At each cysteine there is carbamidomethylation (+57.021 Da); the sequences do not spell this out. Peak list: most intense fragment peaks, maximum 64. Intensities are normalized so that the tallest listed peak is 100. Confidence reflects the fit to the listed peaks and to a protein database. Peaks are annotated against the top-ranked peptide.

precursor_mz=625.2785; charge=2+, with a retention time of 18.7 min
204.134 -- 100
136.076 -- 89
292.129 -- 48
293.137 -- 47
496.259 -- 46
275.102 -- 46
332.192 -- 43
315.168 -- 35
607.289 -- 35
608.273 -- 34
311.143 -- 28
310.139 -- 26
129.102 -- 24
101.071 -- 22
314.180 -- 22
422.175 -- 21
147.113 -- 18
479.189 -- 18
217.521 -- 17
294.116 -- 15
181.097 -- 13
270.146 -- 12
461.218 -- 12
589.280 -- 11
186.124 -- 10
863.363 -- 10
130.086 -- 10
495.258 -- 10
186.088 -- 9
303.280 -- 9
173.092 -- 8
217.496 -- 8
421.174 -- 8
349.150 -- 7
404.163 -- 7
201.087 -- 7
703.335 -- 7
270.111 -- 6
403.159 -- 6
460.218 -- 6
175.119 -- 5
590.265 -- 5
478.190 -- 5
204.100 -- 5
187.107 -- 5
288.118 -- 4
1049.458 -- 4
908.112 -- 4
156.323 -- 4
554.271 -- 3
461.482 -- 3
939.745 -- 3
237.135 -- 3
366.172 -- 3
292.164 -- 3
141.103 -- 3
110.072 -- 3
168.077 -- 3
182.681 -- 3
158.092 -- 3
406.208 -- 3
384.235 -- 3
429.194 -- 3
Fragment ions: {"147.113": "y1", "332.192": "y3", "703.335": "y7", "863.363": "y8", "1049.458": "y10", "201.087": "b2", "288.118": "b3", "129.102": "y1-H2O", "130.086": "y1-NH3", "314.180": "y3-H2O", "315.168": "y3-NH3", "270.111": "b3-H2O", "173.092": "a2", "101.071": "immonium Q"}
Top hit: AESVCDGQAGQK
Match confidence: medium
Also possible: AESVCDGQAQGK, very low
Two adjacent residues could be the other way round.

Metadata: The material is from Homo sapiens. Conditions of this sample: material: brain tissue; clinical group: control. Digestion of the proteins employed trypsin. Instrument = Q Exactive HF; fragmentation = HCD.